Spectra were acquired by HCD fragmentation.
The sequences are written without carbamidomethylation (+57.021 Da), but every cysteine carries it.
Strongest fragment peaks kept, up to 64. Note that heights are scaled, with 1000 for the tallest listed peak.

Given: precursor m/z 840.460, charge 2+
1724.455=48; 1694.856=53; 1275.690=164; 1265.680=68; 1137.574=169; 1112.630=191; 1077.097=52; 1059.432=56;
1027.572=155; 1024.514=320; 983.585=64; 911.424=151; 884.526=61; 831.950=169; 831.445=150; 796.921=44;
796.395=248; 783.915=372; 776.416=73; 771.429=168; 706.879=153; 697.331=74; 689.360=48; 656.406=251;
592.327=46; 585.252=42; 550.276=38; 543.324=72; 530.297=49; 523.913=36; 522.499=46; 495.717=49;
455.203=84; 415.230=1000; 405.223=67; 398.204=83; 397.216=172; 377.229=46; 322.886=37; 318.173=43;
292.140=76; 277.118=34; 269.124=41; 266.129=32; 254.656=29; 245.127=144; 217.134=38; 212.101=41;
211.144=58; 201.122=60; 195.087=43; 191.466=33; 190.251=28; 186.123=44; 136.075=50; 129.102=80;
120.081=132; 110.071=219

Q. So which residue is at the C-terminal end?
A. K, that is, lysine.

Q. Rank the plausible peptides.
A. LPGHYEVLDLKPNGK
Estimated confidence: secure

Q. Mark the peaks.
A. y4 = 415.230, y14(2+) = 783.915, b9 = 1024.514, y6 = 656.406, b7 = 796.395, immonium H = 110.071, y10 = 1112.630, y4-H2O = 397.216, b10 = 1137.574, p-NH3(2+) = 831.950, y7 = 771.429, y11 = 1275.690, y12(2+) = 706.879, p-H2O(2+) = 831.445, internal-PGHY = 455.203, y4-NH3 = 398.204, y1-H2O = 129.102, internal-PGH = 292.140, b6 = 697.331, y5 = 543.324, b11 = 1265.680, b4 = 405.223, y9 = 983.585, y8 = 884.526, b2 = 211.144, immonium Y = 136.075, a4 = 377.229, y2-H2O = 186.123, y3 = 318.173, internal-GH = 195.087, internal-PN = 212.101, internal-PNG = 269.124, b5-H2O = 550.276

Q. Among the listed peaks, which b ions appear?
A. b2, b4, b6, b7, b9, b10 and b11.

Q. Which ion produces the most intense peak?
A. For m/z 415.230, the assignment is y4: the last 4 residues (PNGK), charge 1+.